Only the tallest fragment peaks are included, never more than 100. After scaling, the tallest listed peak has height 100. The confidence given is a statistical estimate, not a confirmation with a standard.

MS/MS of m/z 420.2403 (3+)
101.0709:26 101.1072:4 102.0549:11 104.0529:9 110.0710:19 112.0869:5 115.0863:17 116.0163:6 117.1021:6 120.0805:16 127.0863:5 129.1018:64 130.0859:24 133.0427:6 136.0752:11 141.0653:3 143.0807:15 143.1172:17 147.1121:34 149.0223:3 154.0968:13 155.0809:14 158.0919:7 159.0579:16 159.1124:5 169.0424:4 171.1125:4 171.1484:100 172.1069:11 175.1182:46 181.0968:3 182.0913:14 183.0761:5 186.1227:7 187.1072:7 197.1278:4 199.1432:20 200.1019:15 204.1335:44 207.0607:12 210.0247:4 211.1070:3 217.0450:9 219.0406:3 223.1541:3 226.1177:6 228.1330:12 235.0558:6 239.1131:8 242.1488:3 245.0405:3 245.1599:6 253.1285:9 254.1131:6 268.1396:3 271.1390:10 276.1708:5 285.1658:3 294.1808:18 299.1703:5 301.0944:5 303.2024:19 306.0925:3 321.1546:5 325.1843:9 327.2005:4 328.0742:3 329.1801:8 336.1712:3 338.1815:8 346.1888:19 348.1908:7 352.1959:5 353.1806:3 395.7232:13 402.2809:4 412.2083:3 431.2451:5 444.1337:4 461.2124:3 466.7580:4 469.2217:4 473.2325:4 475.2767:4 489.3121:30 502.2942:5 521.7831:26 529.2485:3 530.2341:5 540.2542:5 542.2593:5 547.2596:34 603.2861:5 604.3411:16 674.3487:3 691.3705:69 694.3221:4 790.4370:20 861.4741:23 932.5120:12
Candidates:
* VVQAAVSDSVKR: confident
Theoretical neutral mass: 1257.7041 Da; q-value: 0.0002; Source protein: asparagine synthase (glutamine-hydrolyzing) (NITMOv2_3492, A0A0K2GGA1); Residues: 248-259; Measured neutral mass: 1257.699 Da; Order taken from the database: V10-K11
Fragment assignments:
175.12,y1
402.28,y3
489.31,y4
245.16,y4^2
604.34,y5
691.37,y6
346.19,y6^2
790.44,y7
395.72,y7^2
861.47,y8
431.25,y8^2
932.51,y9
466.76,y9^2
199.14,b2
327.20,b3
158.09,y1-NH3
674.35,y6-NH3
521.78,y10-H2O^2
171.15,a2
242.15,internal AAV
271.14,internal QAA
299.17,internal VQA
329.18,internal AAVS
101.07,Imm-Q
101.11,Imm-K
112.09,Imm-R-NH3

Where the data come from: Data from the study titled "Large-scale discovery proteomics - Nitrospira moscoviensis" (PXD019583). The analysed material came from Nitrospira moscoviensis. The protease used was trypsin. MS/MS acquired on Q Exactive.